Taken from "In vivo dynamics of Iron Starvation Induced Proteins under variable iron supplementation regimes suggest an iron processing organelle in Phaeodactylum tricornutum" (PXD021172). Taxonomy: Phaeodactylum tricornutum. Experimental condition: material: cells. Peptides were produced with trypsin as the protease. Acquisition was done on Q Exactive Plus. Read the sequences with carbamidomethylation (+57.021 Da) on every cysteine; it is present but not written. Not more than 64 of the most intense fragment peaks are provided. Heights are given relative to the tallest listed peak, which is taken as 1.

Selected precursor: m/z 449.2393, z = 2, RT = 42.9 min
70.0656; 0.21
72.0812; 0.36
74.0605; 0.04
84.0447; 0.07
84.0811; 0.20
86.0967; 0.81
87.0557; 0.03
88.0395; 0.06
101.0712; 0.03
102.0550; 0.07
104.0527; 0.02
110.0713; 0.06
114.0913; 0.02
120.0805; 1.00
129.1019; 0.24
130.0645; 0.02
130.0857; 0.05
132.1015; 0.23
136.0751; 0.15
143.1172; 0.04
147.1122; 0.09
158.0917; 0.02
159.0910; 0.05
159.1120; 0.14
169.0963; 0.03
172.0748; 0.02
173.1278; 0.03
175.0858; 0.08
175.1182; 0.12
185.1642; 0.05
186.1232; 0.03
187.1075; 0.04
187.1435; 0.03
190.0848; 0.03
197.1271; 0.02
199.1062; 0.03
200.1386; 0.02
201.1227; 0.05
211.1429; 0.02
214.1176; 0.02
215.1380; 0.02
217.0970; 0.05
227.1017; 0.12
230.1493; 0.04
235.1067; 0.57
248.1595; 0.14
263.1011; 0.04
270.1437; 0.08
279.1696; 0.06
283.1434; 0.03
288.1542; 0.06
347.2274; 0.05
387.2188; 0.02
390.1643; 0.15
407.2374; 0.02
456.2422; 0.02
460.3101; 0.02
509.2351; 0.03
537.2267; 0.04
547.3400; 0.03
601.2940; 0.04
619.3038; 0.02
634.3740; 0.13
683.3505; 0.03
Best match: KTPEYFL
Probability: 90%
Not ruled out: n/a
Modifications: none
Monoisotopic mass: 896.4644 Da
Backbone bonds with an ion: 4 of 6
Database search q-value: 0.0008
Taxon: Phaeodactylum tricornutum
Neutral mass: 896.464 Da
Order not fixed by the main ion series: K1-T2, P3-E4
Ion assignments:
ion	m/z
imm(F)	120.0805
imm(L/I)	86.0967
y(1)	132.1015
imm(P)	70.0656
imm(K-NH3)	84.0811
int PEY	390.1643
imm(Y)	136.0751
int PE	227.1017
imm(E)	102.0550
imm(E-H2O)	84.0447
y(2)	279.1696
b(2)	230.1493
imm(T)	74.0605
b(5)-H2O	601.2940
int TP	199.1062
b(5)	619.3038
b(4)	456.2422
y(1)-H2O	114.0913